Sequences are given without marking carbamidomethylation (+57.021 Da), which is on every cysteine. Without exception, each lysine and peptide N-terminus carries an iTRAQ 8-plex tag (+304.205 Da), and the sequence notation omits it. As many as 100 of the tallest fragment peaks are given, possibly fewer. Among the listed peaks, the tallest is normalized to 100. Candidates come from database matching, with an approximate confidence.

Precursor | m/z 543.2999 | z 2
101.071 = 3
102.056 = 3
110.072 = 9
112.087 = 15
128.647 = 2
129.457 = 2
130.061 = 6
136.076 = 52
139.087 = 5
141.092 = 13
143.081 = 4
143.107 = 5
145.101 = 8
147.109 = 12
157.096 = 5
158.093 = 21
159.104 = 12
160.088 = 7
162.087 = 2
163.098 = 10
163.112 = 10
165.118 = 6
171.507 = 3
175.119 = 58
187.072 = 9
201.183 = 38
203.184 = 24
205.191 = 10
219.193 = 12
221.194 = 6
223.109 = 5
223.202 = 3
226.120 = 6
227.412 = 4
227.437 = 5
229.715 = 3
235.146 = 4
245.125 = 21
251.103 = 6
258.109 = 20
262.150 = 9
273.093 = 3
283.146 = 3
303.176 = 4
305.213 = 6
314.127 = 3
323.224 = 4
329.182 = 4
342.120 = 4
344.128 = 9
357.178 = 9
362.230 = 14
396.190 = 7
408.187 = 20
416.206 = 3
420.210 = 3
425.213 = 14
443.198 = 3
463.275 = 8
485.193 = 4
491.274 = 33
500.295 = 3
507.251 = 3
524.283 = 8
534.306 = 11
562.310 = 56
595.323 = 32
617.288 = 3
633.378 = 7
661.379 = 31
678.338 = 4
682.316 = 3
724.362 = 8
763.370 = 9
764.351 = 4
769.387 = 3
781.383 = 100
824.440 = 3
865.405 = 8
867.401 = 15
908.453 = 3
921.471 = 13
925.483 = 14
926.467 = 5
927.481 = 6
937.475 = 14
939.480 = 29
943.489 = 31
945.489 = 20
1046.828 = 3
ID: GEAVYSR
ID confidence: 99%
Close rivals: none close
Modifications: only the fixed ones | Elemental formula: C40[13C]7H76N13[15N]O15 | Mass error: +3.0 ppm | Intensity explained: 39% | Cleavages seen: 6 of 6 | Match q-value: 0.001 | Residues the ladder does not order: none
Ions assigned:
175.119	y_1 +R
262.150	y_2 +S
425.213	y_3 +Y
524.283	y_4 +V
595.323	y_5 +A
724.362	y_6 +E
362.230	b_1 +G
491.274	b_2 +E
562.310	b_3 +A
661.379	b_4 +V
824.440	b_5 +Y
158.093	y_1-NH3
245.125	y_2-NH3
408.187	y_3-NH3
507.251	y_4-NH3
463.275	a_2
102.056	imm E
112.087	imm R-NH3
136.076	imm Y
305.213	tag ion

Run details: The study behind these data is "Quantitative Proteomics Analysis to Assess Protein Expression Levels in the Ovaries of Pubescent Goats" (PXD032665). The sample was taken from Capra hircus. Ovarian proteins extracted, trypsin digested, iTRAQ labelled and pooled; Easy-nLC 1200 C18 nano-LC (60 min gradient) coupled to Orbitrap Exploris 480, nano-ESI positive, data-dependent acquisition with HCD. Conditions of this sample: strain: Anhui white goat; material: ovary; itraq mix: prepubertal and pubertal ovaries. The proteins had been digested by trypsin.